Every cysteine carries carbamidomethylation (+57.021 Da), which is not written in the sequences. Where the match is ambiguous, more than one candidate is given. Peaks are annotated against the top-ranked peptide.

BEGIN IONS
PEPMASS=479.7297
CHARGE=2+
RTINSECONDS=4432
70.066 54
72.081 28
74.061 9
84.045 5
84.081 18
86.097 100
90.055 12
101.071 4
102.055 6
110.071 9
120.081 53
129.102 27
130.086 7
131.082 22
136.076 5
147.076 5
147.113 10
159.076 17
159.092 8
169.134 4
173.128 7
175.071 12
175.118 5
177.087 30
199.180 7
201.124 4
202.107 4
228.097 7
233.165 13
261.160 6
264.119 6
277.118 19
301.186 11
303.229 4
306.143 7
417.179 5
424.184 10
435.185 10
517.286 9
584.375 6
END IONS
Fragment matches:
| m/z | ion |
|---|---|
| 90.055 | y1 |
| 177.087 | y2 |
| 264.119 | y3 |
| 159.076 | b2 |
| 306.143 | b3 |
| 435.185 | b4 |
| 417.179 | b4-H2O |
| 131.082 | a2 |
| 147.076 | int(SS-CO) |
| 173.128 | int(LS-CO) |
| 175.071 | int(SS) |
| 201.124 | int(LS) |
| 233.165 | int(FL-CO) |
| 261.160 | int(FL) |
| 277.118 | int(FE) |
| 424.184 | int(FEF) |
| 84.045 | imm E-H2O |
| 86.097 | imm L/I |
| 102.055 | imm E |
| 120.081 | imm F |
Candidate: SAFEFLSSA (confident)
Mods: none; Chemical formula: C44H63N9O15; Share of listed intensity explained: 60%; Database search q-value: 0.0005; From protein: Malate dehydrogenase, cytoplasmic (MDH1, P40925); Species: Homo sapiens; Specificity: one end was not made by the enzyme

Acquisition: The sample is from Homo sapiens. Sample conditions: material: frontal cortex; clinical group: normal. Enzyme used for proteolysis: trypsin. The measurements used Q Exactive HF as the mass spectrometer and HCD for fragmentation.